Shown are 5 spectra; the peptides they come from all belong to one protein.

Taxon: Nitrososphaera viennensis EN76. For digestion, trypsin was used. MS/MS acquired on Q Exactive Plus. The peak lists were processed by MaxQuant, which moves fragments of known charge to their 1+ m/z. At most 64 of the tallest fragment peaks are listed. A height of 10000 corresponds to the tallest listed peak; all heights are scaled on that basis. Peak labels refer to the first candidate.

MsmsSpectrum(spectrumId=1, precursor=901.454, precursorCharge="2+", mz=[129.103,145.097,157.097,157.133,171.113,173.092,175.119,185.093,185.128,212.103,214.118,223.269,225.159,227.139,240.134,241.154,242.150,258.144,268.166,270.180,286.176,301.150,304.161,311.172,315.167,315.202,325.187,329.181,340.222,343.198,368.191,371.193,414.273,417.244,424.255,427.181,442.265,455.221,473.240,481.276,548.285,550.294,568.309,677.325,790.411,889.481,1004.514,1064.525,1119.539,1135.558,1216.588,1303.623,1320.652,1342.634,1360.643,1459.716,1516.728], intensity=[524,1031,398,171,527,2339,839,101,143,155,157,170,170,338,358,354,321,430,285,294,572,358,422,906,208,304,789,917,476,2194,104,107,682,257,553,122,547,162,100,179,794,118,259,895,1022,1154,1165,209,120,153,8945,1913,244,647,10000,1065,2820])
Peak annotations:
m/z 175.12: y1
m/z 304.16: y2
m/z 417.24: y3
m/z 548.29: y4
m/z 677.33: y5
m/z 790.41: y6
m/z 889.48: y7
m/z 1004.51: y8
m/z 1119.54: y9
m/z 1216.59: y10
m/z 1303.62: y11
m/z 1360.64: y12
m/z 1459.72: y13
m/z 1516.73: y14
m/z 173.09: b2
m/z 286.18: b3
m/z 343.20: b4
m/z 442.27: b5
m/z 1342.63: y12-H2O
m/z 268.17: b3-H2O
m/z 325.19: b4-H2O
m/z 424.26: b5-H2O
m/z 481.28: b6-H2O
m/z 568.31: b7-H2O
m/z 145.10: a2
m/z 315.20: a4
m/z 414.27: a5
m/z 129.10: internal-GV-CO
m/z 157.10: internal-GV
m/z 157.13: internal-AI-CO
m/z 171.11: internal-IG
m/z 185.09: internal-SP
m/z 185.13: internal-AI
m/z 214.12: internal-GVG
m/z 242.15: internal-AIG
m/z 270.18: internal-IGV
m/z 301.15: internal-GVGS
m/z 427.18: internal-PDDV
m/z 473.24: internal-VIEM
Possible peptides:
1. TAIGVGSPDDVIEMLER, 0.99

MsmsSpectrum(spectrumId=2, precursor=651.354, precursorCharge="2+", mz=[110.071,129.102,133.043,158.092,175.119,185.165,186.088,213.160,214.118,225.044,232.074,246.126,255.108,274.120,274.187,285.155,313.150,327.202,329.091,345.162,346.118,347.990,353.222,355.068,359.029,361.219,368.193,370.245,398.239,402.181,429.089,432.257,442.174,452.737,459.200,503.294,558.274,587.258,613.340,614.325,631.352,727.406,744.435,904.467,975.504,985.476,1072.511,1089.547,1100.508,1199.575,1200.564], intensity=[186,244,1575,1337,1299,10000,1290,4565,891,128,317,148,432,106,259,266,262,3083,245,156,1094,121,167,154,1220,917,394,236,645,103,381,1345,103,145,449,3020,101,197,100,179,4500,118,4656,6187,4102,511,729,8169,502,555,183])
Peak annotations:
m/z 175.12: y1
m/z 274.19: y2
m/z 361.22: y3
m/z 432.26: y4
m/z 503.29: y5
m/z 631.35: y6
m/z 744.44: y7
m/z 904.47: y8
m/z 452.74: y8^2
m/z 975.50: y9
m/z 1089.55: y10
m/z 213.16: b2
m/z 327.20: b3
m/z 398.24: b4
m/z 558.27: b5
m/z 158.09: y1-NH3
m/z 613.34: y6-H2O
m/z 614.33: y6-NH3
m/z 727.41: y7-NH3
m/z 1072.51: y10-NH3
m/z 185.17: a2
m/z 370.25: a4
m/z 186.09: internal-NA
m/z 214.12: internal-VN
m/z 232.07: internal-AC[+57.0215]
m/z 246.13: internal-C[+57.0215]L-CO
m/z 274.12: internal-C[+57.0215]L
m/z 285.16: internal-VNA
m/z 346.12: internal-NAC[+57.0215]
m/z 402.18: internal-C[+57.0215]LQ
m/z 459.20: internal-NAC[+57.0215]L
m/z 133.04: imm C(cam)
Possible peptides:
1. LVNAC[+57.0215]LQAASVR, 0.99

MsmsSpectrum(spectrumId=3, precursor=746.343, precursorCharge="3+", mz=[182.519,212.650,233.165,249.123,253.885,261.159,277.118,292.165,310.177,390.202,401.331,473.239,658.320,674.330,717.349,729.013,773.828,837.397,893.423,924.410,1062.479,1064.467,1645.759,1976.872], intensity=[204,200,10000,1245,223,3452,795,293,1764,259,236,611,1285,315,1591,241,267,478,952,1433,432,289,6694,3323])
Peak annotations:
m/z 310.18: y2
m/z 473.24: y3
m/z 658.32: y5
m/z 1064.47: y8
m/z 717.35: y11^2
m/z 1645.76: y13
m/z 924.41: y15^2
m/z 1976.87: y16
m/z 1062.48: y17^2
m/z 261.16: b2
m/z 390.20: b3
m/z 292.17: y2-H2O
m/z 233.17: a2
m/z 249.12: internal-FE-CO
m/z 277.12: internal-FE
Possible peptides:
1. LFESDPDNRVNYEGQYYK, 0.99

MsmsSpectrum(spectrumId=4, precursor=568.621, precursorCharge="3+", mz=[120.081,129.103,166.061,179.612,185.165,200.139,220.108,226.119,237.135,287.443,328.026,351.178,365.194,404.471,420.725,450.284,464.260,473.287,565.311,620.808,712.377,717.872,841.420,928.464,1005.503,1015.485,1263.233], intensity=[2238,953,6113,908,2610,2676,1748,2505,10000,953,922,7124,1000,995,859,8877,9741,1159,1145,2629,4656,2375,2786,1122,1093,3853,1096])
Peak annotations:
m/z 450.28: y3
m/z 565.31: y4
m/z 712.38: y5
m/z 841.42: y6
m/z 928.46: y7
m/z 1015.49: y8
m/z 620.81: y10^2
m/z 237.14: b2
m/z 351.18: b3
m/z 464.26: b4
m/z 129.10: y1-H2O
m/z 226.12: internal-PQ
m/z 365.19: internal-HNI
m/z 120.08: imm F
Possible peptides:
1. VHNIPQSSEFDFRK, 0.99

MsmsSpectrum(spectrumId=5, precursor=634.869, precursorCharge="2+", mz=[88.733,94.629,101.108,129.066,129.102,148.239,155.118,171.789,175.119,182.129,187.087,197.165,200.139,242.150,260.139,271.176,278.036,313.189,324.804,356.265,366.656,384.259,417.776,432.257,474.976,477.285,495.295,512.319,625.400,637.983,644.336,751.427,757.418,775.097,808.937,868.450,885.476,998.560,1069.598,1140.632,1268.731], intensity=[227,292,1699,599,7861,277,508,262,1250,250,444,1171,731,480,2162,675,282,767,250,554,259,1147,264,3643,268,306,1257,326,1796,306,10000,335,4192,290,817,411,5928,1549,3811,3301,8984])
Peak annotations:
m/z 175.12: y1
m/z 432.26: y4
m/z 644.34: y6
m/z 757.42: y7
m/z 885.48: y8
m/z 998.56: y9
m/z 1069.60: y10
m/z 1140.63: y11
m/z 200.14: b2
m/z 271.18: b3
m/z 384.26: b4
m/z 512.32: b5
m/z 625.40: b6
m/z 868.45: y8-NH3
m/z 182.13: b2-H2O
m/z 495.30: b5-NH3
m/z 101.11: a1
m/z 356.27: a4
m/z 1268.73: precursor
m/z 242.15: internal-LQ
m/z 313.19: internal-ALQ
Possible peptides:
1. KAALQIPDSVAR, 0.99

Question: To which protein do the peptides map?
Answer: Luciferase-like monooxygenase family protein (NVIE_015060, A0A060HKE5).

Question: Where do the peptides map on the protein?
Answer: LFESDPDNRVNYEGQYYK (139-156), LVNACLQAASVR (157-168), VHNIPQSSEFDFRK (262-275), KAALQIPDSVAR (293-304), TAIGVGSPDDVIEMLER (305-321).

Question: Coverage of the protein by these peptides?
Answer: 73 of 360 residues (20%).